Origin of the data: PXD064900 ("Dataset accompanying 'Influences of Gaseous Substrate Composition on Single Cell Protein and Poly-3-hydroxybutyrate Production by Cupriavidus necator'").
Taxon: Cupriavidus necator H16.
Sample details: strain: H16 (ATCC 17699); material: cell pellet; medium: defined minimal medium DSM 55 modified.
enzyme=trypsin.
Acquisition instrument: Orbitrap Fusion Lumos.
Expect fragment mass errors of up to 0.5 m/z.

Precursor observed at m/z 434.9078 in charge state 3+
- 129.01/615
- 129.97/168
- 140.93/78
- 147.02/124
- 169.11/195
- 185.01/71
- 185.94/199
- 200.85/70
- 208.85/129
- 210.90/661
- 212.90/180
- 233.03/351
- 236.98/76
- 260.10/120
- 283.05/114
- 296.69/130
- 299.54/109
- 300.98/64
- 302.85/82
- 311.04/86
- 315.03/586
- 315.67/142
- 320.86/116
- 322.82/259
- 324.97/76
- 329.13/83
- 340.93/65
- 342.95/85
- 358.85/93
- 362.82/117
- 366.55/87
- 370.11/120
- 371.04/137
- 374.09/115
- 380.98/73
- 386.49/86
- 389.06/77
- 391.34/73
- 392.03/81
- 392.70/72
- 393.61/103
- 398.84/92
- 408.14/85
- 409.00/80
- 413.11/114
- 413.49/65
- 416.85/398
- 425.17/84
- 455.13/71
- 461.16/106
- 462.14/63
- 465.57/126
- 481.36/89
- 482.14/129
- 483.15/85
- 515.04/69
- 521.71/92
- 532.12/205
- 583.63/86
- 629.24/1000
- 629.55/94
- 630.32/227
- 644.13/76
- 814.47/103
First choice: M(ox)LLDGKPASNLK
Confidence: confident, 99%
Modified residues: oxidation on M1; Formula: C56H99N15O18S; Theoretical neutral mass: 1301.7013 Da; Mass error: +0.2 ppm; From protein: ABC-type transporter, periplasmic component (H16_B2502, Q0JY90); Protein positions: 199-210; Measured neutral mass: 1301.702 Da; Order not fixed by the main ion series: M1-L2, L3-D4, G5-K6, S9-N10
Fragment annotation:
129.01,y1-H2O
147.02,y1
233.03,a2
260.10,y2
315.03,y6 2+
374.09,y3 or b3
408.14,y8 2+
461.16,y4
521.71,y10 2+
532.12,y5
629.24,y6
814.47,y8